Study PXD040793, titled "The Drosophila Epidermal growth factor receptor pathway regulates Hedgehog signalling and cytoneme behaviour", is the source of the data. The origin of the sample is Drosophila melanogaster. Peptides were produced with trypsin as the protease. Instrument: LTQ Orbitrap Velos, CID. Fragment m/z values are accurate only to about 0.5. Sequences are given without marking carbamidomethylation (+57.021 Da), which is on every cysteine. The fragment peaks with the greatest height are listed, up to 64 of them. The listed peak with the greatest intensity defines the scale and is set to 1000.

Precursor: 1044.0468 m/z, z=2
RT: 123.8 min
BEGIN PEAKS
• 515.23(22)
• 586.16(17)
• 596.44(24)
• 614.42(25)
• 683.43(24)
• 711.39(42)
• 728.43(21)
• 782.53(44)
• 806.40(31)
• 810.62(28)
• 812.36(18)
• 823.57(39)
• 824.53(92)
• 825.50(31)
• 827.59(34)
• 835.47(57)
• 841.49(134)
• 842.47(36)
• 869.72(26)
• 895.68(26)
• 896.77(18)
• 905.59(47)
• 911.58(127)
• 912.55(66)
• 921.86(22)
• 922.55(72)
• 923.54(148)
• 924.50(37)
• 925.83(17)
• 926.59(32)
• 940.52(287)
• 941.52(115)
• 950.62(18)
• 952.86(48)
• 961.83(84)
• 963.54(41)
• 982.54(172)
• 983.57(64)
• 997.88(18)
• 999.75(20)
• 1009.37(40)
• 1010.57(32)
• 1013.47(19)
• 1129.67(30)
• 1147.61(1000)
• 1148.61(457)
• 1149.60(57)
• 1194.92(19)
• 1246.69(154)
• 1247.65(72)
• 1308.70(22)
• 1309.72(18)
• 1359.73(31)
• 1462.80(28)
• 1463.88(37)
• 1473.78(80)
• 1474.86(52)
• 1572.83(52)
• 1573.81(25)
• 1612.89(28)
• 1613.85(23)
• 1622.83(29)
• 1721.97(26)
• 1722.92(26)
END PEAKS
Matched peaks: 835.47 is y7; 963.54 is y8; 1147.61 is y10; 1246.69 is y11; 1359.73 is y12; 1473.78 is y13; 1572.83 is y14; 515.23 is b6; 614.42 is b7; 728.43 is b8; 841.49 is b9; 940.52 is b10; 1462.80 is b15; 1622.83 is b16; 1721.97 is b17; 961.83 is b19(2+); 1129.67 is y10-H2O; 596.44 is b7-H2O; 711.39 is b8-NH3; 823.57 is b9-H2O; 824.53 is b9-NH3; 922.55 is b10-H2O; 923.54 is b10-NH3; 825.50 is b9-NH3+i; 842.47 is b9+i; 924.50 is b10-NH3+i; 941.52 is b10+i; 1148.61 is y10+i; 1247.65 is y11+i; 1474.86 is y13+i; 1573.81 is y14+i; 1722.92 is b17+i
Top hit: SGDAAIVNLVPSKPLCVEAF, very high, 99%
Mods: only the fixed ones; Chemical formula: C93H151N23O29S; Explained intensity: 74%; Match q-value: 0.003; Protein: Elongation factor 1-alpha 1 (eEF1alpha1, P08736)